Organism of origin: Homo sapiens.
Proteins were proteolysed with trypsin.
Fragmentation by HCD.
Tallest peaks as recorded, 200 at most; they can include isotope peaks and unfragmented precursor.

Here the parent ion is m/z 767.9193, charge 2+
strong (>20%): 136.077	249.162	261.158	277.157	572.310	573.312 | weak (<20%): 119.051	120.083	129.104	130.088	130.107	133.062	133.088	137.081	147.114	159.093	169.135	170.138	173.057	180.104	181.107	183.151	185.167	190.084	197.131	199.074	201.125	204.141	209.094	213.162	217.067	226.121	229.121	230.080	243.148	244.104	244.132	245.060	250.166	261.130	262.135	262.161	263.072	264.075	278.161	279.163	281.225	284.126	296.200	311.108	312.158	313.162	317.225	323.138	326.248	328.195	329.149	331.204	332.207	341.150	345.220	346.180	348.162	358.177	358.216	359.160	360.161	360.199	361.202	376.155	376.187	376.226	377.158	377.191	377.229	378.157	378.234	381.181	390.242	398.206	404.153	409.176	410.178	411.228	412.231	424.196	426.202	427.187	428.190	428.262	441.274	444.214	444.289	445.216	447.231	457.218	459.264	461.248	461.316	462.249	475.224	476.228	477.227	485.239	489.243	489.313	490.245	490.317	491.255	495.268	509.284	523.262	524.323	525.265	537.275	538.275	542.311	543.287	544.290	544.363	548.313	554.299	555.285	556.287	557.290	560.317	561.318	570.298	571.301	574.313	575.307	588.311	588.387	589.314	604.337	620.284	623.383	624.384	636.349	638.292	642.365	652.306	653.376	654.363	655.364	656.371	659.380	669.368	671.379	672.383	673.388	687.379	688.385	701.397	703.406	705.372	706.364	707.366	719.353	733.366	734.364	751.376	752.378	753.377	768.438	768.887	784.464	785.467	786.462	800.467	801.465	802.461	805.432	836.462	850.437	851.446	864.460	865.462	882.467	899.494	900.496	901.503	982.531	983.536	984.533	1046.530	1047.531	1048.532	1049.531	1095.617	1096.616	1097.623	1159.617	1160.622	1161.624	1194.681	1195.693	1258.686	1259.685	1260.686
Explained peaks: 147.114 = y(1) +K, 261.158 = y(2) +N, 376.187 = y(3) +D, 572.310 = y(5) +PV, 671.379 = y(6) +V, 784.464 = y(7) +I, 899.494 = y(8) +D, 1046.530 = y(9) +M(+15.99), 1159.617 = y(10) +L, 1258.686 = y(11) +V, 277.157 = b(2) +YI, 376.226 = b(3) +V, 489.313 = b(4) +L, 636.349 = b(5) +M(+15.99), 751.376 = b(6) +D, 864.460 = b(7) +I, 129.104 = y(1)-H2O, 130.088 = y(1)-NH3, 243.148 = y(2)-H2O, 244.132 = y(2)-NH3, 358.177 = y(3)-H2O, 359.160 = y(3)-NH3, 554.299 = y(5)-H2O, 555.285 = y(5)-NH3, 882.467 = y(8)-NH3, 982.531 = y(9)-CH4SO, 1095.617 = y(10)-CH4SO, 1194.681 = y(11)-CH4SO, 358.216 = b(3)-H2O, 687.379 = b(6)-CH4SO, 733.366 = b(6)-H2O, 800.467 = b(7)-CH4SO, 249.162 = a(2), 461.316 = a(4), 836.462 = a(7), 169.135 = int. VP-CO, 185.167 = int. IV-CO, 197.131 = int. VP, 201.125 = int. DI-CO, 213.162 = int. IV, 229.121 = int. DI, 230.080 = int. DN, 261.130 = int. LM(+15.99), 263.072 = int. M(+15.99)D, 296.200 = int. VPV, 312.158 = int. PVD, 326.248 = int. IVL, 329.149 = int. VDN, 360.199 = int. VLM(+15.99), 376.155 = int. LM(+15.99)D, 411.228 = int. VPVD, 426.202 = int. PVDN, 475.224 = int. VLM(+15.99)D, 489.243 = int. LM(+15.99)DI, 136.077 = imm(Y), 130.107 = y(1)-H2O 13C, 137.081 = imm(Y) 13C, 170.138 = int. VP-CO 13C, 250.166 = a(2) 13C, 262.135 = int. LM(+15.99) 13C, 262.161 = y(2) 13C, 264.075 = int. M(+15.99)D 13C, 278.161 = b(2) 13C, 279.163 = b(2) 13C2, 313.162 = int. PVD 13C, 360.161 = y(3)-NH3 13C, 361.202 = int. VLM(+15.99) 13C, 377.158 = int. LM(+15.99)D 13C, 377.191 = y(3) 13C, 377.229 = b(3) 13C, 378.234 = b(3) 13C2, 412.231 = int. VPVD 13C, 476.228 = int. VLM(+15.99)D 13C, 477.227 = int. VLM(+15.99)D 13C2, 490.245 = int. LM(+15.99)DI 13C, 490.317 = b(4) 13C, 556.287 = y(5)-NH3 13C, 557.290 = y(5)-NH3 13C2, 573.312 = y(5) 13C, 574.313 = y(5) 13C2, 672.383 = y(6) 13C, 673.388 = y(6) 13C2, 688.385 = b(6)-CH4SO 13C, 734.364 = b(6)-H2O 13C, 752.378 = b(6) 13C, 753.377 = b(6) 13C2, 785.467 = y(7) 13C, 801.465 = b(7)-CH4SO 13C, 865.462 = b(7) 13C, 900.496 = y(8) 13C, 901.503 = y(8) 13C2, 983.536 = y(9)-CH4SO 13C, 984.533 = y(9)-CH4SO 13C2, 1047.531 = y(9) 13C, 1048.532 = y(9) 13C2, 1049.531 = y(9) 13C3, 1096.616 = y(10)-CH4SO 13C, 1097.623 = y(10)-CH4SO 13C2, 1160.622 = y(10) 13C, 1161.624 = y(10) 13C2, 1195.693 = y(11)-CH4SO 13C, 1259.685 = y(11) 13C, 1260.686 = y(11) 13C2
Possible identities:
1. YIVLM(+15.99)DIVPVDNK - 99%
Error: +8.3 ppm
Cleavages seen: 10 of 12
Protein match: T-box transcription factor TBX20 (TBX20, Q9UMR3)
Organism: Homo sapiens